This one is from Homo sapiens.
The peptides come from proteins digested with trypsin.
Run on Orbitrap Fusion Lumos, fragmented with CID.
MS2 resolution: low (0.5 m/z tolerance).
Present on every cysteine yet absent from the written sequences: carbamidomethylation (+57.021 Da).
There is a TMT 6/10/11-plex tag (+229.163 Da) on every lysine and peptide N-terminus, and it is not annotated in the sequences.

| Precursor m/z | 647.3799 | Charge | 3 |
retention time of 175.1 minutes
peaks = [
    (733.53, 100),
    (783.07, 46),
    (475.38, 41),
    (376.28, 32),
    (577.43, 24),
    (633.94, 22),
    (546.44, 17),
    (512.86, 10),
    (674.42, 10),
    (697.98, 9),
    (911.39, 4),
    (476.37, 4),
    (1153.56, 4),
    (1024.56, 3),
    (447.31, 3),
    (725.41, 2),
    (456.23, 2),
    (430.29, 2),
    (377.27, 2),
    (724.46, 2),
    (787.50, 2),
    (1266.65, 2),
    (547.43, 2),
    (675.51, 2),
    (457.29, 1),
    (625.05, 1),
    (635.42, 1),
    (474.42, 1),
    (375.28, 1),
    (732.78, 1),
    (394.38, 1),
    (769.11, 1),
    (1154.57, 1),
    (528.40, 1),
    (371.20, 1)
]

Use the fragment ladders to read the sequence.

For precursor m/z 647.3799 and charge 3+: neutral mass 1939.118 Da.

y ladder (C-terminus first), start = water + proton (19.018):
y1 376.28: +357.26 = K(+229.16)
y2 475.38: +99.10 = V
y3 546.44: +71.06 = A
y4 674.42: +127.98 = Q
y5 787.50: +113.08 = L/I
Last y ion to whole peptide (MH+): 1152.63 = a gap, left open

Here is the b series, read from the N-terminus and starting from a proton (1.007):
b2 430.29: +429.28 = maybe A + E, or L/I + S, or T + V, after taking off the terminal +229.16; order not shown
b 725.41: +295.12 = a gap, left open
b 911.39: +185.98 = W
b 1024.56: +113.17 = L/I
b 1153.56: +129.00 = E
b 1266.65: +113.09 = L/I

Combined: {429.28}{295.12}WLELQAVK. These steps give only the mass of each gap. Read L as L or I.

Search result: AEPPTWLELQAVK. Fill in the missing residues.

Gap 429.28 -> (+229.16)-AE (429.243)
Gap 295.12 -> PPT (295.153)
The peptide's calculated mass is 1939.118 Da.

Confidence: very strong, 99%
Ions assigned: 376.28 -> y1 | 377.27 -> y1 isotope | 430.29 -> b2 | 447.31 -> b6-H2O++ | 456.23 -> b6++ | 475.38 -> y2 | 476.37 -> y2 isotope | 512.86 -> b7++ | 546.44 -> y3 | 547.43 -> y3 isotope | 577.43 -> b8++ | 633.94 -> b9++ | 674.42 -> y4 | 675.51 -> y4 isotope | 697.98 -> b10++ | 725.41 -> b5 | 733.53 -> b11++ | 783.07 -> b12++ | 787.50 -> y5 | 911.39 -> b6 | 1024.56 -> b7 | 1153.56 -> b8 | 1154.57 -> b8 isotope | 1266.65 -> b9